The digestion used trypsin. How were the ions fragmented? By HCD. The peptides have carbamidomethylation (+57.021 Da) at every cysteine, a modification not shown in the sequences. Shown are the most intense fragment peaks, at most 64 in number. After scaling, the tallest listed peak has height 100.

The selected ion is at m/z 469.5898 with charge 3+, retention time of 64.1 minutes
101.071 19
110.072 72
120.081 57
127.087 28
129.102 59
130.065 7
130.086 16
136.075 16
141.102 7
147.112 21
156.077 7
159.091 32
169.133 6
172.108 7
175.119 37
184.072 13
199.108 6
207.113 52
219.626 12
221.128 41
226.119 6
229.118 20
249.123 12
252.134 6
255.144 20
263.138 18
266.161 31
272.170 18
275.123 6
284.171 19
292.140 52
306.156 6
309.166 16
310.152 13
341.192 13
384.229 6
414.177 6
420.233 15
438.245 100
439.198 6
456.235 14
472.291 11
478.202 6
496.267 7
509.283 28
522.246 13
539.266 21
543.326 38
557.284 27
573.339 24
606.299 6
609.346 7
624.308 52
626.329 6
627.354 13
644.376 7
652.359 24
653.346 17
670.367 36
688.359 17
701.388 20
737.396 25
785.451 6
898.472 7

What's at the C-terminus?
K, lysine.

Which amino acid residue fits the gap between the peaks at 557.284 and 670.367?
Peak-to-peak difference 113.083; matches leucine or isoleucine (L/I), residue mass 113.084.

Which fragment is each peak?
438.245,y4
110.072,immonium H
129.102,y1-H2O
120.081,immonium F
624.308,y6
292.140,b2-NH3
221.128,FT-CO internal
670.367,b5
266.161,y2-H2O
509.283,y5
557.284,b4
737.396,y7
652.359,b5-H2O
147.112,y1
539.266,b4-H2O
255.144,y5 2+
229.118,LD internal
284.171,y2
653.346,b5-NH3
130.086,y1-NH3
309.166,b2
420.233,y4-H2O
456.235,b3
341.192,y3
249.123,FT internal
219.626,y4 2+
898.472,b7
172.108,b1
606.299,y6-H2O
226.119,APG internal

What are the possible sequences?
[+43.0058]-KHFTILDAPGHK (confidence 0.99)